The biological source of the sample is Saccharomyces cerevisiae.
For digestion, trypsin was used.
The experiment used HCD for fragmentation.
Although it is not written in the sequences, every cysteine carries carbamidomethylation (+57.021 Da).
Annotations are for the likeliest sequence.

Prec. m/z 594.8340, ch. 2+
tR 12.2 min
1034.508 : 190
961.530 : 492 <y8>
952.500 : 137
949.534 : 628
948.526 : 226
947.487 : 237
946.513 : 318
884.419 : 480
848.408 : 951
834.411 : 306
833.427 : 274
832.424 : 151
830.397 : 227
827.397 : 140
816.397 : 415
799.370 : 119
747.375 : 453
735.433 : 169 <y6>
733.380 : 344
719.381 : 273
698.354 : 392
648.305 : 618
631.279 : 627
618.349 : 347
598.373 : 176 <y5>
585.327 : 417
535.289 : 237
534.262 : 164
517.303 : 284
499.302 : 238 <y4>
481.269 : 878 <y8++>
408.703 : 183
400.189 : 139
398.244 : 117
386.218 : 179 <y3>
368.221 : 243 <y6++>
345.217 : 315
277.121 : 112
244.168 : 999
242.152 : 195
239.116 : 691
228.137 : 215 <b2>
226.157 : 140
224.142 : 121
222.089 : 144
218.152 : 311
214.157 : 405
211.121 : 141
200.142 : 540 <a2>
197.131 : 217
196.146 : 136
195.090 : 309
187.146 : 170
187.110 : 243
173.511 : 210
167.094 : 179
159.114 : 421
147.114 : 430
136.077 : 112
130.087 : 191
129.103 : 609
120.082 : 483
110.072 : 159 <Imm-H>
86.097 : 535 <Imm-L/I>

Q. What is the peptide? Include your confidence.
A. NLPEHVLPNR (99%)

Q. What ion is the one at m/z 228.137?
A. m/z 228.137: b2, the first 2 residues (NL), charge 1+.